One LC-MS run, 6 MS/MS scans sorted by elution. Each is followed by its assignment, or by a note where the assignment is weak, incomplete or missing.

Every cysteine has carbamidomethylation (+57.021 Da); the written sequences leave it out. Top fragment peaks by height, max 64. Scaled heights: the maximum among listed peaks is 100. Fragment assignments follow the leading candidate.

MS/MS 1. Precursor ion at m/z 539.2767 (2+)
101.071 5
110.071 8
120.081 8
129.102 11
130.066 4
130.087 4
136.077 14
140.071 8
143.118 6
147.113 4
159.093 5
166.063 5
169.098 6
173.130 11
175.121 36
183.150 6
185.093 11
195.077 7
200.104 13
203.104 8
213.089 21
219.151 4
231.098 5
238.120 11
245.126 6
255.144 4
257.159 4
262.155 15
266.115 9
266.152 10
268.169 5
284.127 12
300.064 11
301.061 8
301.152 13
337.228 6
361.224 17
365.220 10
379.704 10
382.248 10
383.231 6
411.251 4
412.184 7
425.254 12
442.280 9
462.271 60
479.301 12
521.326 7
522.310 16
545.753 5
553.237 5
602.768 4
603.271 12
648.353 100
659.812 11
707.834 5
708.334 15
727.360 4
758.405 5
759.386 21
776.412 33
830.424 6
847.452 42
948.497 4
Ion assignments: 175.121: y1, 262.155: y2, 361.224: y3, 462.271: y4, 648.353: y5, 776.412: y6, 847.452: y7, 948.497: y8, 231.098: b2, 245.126: y2-NH3, 758.405: y6-H2O, 759.386: y6-NH3, 379.704: y6-H2O++, 830.424: y7-NH3, 213.089: b2-H2O, 284.127: b3-H2O, 412.184: b4-H2O, 203.104: a2, 200.104: int AQ, 301.152: int TAQ, 101.071: Q immonium, 159.093: W immonium
Suggested sequence: ETAQWTVSR (0.99)

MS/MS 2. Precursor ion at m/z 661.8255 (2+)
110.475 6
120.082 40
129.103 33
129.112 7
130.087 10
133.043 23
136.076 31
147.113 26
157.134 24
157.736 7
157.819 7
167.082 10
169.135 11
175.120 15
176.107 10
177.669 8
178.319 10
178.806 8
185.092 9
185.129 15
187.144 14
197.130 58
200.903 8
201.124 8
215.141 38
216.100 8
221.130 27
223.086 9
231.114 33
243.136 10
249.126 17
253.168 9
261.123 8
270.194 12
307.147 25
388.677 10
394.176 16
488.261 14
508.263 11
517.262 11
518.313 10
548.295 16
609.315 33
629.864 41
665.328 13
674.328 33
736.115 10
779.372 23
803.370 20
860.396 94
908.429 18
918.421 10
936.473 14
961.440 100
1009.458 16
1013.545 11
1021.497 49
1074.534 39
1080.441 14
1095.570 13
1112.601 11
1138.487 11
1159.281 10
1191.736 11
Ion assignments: 175.120: y1, 488.261: y4, 674.328: y6, 803.370: y7, 860.396: y8, 961.440: y9, 1074.534: y10, 249.126: b2, 231.114: b2-H2O, 221.130: a2, 120.082: F immonium
Suggested sequence: FTLTGQ[+0.9840]GENAQR (0.99)

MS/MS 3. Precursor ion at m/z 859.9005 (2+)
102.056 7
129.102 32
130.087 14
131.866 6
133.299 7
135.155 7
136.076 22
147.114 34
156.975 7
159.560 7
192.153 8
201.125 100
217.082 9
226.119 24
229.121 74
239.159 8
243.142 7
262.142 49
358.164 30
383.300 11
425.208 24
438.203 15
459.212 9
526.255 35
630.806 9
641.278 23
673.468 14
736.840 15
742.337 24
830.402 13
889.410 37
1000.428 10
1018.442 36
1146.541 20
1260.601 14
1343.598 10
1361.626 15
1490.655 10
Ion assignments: 147.114: y1, 262.142: y2, 425.208: y3, 526.255: y4, 641.278: y5, 742.337: y6, 889.410: y7, 1018.442: y8, 1146.541: y9, 1260.601: y10, 630.806: y10++, 1361.626: y11, 1490.655: y12, 229.121: b2, 358.164: b3, 459.212: b4, 830.402: b7, 129.102: y1-H2O, 130.087: y1-NH3, 1000.428: y8-H2O, 736.840: y12-H2O++, 201.125: a2, 217.082: int TD, 102.056: E immonium, 136.076: Y immonium
Suggested sequence: DLQ[+0.9840]TNKEFTDTYDK (0.99)

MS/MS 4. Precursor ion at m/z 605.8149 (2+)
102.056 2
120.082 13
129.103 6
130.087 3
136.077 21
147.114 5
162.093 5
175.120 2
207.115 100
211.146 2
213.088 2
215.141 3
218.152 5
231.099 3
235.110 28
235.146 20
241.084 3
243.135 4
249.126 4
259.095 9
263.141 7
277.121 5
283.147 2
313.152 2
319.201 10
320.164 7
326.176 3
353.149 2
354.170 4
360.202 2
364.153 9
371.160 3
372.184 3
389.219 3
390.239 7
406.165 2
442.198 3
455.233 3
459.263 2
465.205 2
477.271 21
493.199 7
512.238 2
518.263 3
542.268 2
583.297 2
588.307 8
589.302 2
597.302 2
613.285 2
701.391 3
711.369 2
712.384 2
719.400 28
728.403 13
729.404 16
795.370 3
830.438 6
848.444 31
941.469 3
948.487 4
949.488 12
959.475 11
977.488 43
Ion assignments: 147.114: y1, 389.219: y3, 518.263: y4, 728.403: y6, 948.487: y8, 263.141: b2, 320.164: b3, 129.103: y1-H2O, 130.087: y1-NH3, 711.369: y6-NH3, 235.146: a2, 597.302: prec-NH3++, 136.077: Y immonium
Suggested sequence: YVGYPLQ[+0.9840]NQK (0.80)

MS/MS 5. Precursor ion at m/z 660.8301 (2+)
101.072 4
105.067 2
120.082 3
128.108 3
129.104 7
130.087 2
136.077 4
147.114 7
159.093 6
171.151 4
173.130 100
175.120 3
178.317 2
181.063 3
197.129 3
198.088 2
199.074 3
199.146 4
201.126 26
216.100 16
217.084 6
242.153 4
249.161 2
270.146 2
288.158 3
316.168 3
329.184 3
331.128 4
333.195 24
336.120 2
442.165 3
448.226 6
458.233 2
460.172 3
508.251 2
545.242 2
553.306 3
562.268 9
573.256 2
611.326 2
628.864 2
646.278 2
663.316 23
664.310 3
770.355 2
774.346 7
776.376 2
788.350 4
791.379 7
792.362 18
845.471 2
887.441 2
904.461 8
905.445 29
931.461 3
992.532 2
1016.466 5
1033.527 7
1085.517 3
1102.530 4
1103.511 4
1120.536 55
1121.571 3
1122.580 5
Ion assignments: 147.114: y1, 333.195: y2, 448.226: y3, 562.268: y4, 663.316: y5, 792.362: y6, 905.445: y7, 1120.536: y9, 201.126: b2, 288.158: b3, 129.104: y1-H2O, 130.087: y1-NH3, 316.168: y2-NH3, 545.242: y4-NH3, 774.346: y6-H2O, 887.441: y7-H2O, 508.251: y8-H2O++, 1102.530: y9-H2O, 1103.511: y9-NH3, 270.146: b3-H2O, 173.130: a2, 198.088: int SQ-H2O, 216.100: int SQ, 242.153: int QL, 329.184: int SQL, 331.128: int TND, 458.233: int SQLQ[+0.9840], 460.172: int Q[+0.9840]TND, 101.072: Q immonium, 159.093: W immonium
Suggested sequence: TVSQLQ[+0.9840]TNDWK (0.95)

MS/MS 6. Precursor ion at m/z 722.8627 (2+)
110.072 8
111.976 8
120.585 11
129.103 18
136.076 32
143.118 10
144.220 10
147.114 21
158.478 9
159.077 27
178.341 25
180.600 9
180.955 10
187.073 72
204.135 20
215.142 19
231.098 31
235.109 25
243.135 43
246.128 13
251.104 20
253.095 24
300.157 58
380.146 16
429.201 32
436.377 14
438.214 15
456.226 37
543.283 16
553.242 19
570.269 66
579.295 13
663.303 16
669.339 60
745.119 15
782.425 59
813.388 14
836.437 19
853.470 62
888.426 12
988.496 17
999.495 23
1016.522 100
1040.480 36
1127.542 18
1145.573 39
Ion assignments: 147.114: y1, 204.135: y2, 456.226: y4, 570.269: y5, 669.339: y6, 782.425: y7, 853.470: y8, 1016.522: y9, 1145.573: y10, 187.073: b2, 300.157: b3, 429.201: b4, 663.303: b6, 129.103: y1-H2O, 438.214: y4-H2O, 553.242: y5-NH3, 836.437: y8-NH3, 999.495: y9-NH3, 1127.542: y10-H2O, 159.077: a2, 215.142: int LE-CO, 235.109: int YA, 243.135: int LE, 253.095: int HN[+0.9840], 110.072: H immonium, 136.076: Y immonium
Suggested sequence: DALEYAIVNHN[+0.9840]GK (0.98)

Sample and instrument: The digest was prepared with trypsin. Fragmentation: HCD; instrument: Orbitrap Fusion Lumos.